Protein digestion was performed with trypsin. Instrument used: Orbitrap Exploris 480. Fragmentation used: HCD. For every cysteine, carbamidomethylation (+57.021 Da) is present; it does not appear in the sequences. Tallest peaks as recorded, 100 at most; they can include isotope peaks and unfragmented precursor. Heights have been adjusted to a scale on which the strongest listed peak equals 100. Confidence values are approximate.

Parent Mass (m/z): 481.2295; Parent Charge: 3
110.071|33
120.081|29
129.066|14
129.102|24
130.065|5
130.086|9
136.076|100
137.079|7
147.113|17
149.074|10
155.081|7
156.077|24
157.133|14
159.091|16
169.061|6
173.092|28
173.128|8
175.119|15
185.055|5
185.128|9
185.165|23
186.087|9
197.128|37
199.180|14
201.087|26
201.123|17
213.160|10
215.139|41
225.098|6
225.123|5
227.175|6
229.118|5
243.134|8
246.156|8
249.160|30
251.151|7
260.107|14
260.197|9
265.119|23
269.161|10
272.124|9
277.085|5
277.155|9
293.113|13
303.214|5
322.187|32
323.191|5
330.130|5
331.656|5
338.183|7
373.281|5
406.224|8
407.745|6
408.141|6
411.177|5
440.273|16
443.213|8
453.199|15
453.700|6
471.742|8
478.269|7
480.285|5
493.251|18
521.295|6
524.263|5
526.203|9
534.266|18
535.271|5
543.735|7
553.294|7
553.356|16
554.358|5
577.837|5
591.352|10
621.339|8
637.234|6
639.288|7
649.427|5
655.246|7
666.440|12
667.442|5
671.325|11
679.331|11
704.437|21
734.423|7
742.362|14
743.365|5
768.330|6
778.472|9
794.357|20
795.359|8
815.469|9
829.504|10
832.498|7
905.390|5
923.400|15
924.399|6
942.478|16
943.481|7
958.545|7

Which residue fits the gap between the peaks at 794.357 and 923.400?
The difference is 129.043, which corresponds to glutamate (E), residue mass 129.043.

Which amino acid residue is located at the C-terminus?
H = histidine.

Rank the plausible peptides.
EILYEDWSHIH
Probability correct: 99%

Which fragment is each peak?
156.077 [y1]; 269.161 [y2]; 406.224 [y3]; 493.251 [y4]; 679.331 [y5]; 794.357 [y6]; 923.400 [y7]; 543.735 [y8++]; 243.134 [b2]; 251.151 [y2-H2O]; 905.390 [y7-H2O]; 453.199 [y7-H2O++]; 225.123 [b2-H2O]; 215.139 [a2]; 338.183 [internal SHI]; 408.141 [internal YED]; 411.177 [internal WSH]; 524.263 [internal WSHI]; 526.203 [internal DWSH]; 110.071 [imm H]; 136.076 [imm Y]; 159.091 [imm W]; 137.079 [imm Y isotope]; 453.700 [y7-H2O++ isotope]; 795.359 [y6 isotope]; 924.399 [y7 isotope]

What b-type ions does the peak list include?
b2.

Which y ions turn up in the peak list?
y1, y2, y3, y4, y5, y6, y7 and y8.

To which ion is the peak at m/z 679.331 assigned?
The peak at m/z 679.331 belongs to y5, i.e. the last 5 residues (WSHIH), charge 1+.